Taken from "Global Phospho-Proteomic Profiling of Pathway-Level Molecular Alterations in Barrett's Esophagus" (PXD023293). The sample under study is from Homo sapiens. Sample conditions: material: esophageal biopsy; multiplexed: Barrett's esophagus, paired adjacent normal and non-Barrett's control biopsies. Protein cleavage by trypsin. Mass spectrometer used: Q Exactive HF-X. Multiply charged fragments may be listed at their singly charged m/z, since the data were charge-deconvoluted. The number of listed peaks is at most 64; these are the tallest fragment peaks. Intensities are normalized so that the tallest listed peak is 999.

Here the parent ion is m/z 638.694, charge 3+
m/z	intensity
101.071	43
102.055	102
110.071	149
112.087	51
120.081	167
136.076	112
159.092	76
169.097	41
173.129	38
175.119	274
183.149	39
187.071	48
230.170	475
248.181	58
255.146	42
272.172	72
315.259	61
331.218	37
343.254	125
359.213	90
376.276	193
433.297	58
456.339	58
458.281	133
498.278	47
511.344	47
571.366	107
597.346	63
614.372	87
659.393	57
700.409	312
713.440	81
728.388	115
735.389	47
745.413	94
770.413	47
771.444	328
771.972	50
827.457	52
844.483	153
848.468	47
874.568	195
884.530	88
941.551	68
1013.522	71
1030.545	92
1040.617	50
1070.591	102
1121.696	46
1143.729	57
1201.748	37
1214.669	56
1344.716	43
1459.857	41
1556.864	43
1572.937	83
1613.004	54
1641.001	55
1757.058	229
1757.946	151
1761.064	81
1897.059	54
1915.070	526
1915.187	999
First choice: [TMT6plex]-EVLEALGEVMVSRPR (firm, 99%)
Modified residues: a TMT 6/10/11-plex tag on the N-terminus
Chemical formula: C80[13C]4H145N22[15N]O25S
Intensity explained: 41%
Cleavages seen: 12 of 14
Protein: ATP-binding cassette sub-family F member 1 (ABCF1, Q8NE71)
Protein positions: 830-844
Taxon: Homo sapiens
Order taken from the database: V11-R13
Peak assignments:
101.071	43	none
102.055	102	imm E
110.071	149	none
112.087	51	imm R-NH3
120.081	167	none
136.076	112	none
159.092	76	none
169.097	41	none
173.129	38	none
175.119	274	y1
183.149	39	none
187.071	48	none
230.170	475	whole tag
248.181	58	none
255.146	42	y2-NH3
272.172	72	y2
315.259	61	none
331.218	37	a1
343.254	125	none
359.213	90	b1
376.276	193	none
433.297	58	none
456.339	58	none
458.281	133	b2
498.278	47	y4-NH3
511.344	47	none
571.366	107	b3
597.346	63	y5-NH3
614.372	87	y5
659.393	57	none
700.409	312	b4
713.440	81	none
728.388	115	y6-NH3
735.389	47	none
745.413	94	y6
770.413	47	none
771.444	328	b5
771.972	50	none
827.457	52	y7-NH3
844.483	153	y7
848.468	47	none
874.568	195	none
884.530	88	b6
941.551	68	b7
1013.522	71	y9-NH3
1030.545	92	y9
1040.617	50	none
1070.591	102	b8
1121.696	46	none
1143.729	57	none
1201.748	37	none
1214.669	56	y11
1344.716	43	none
1459.857	41	none
1556.864	43	none
1572.937	83	none
1613.004	54	none
1641.001	55	none
1757.058	229	none
1757.946	151	none
1761.064	81	none
1897.059	54	none
1915.070	526	none
1915.187	999	none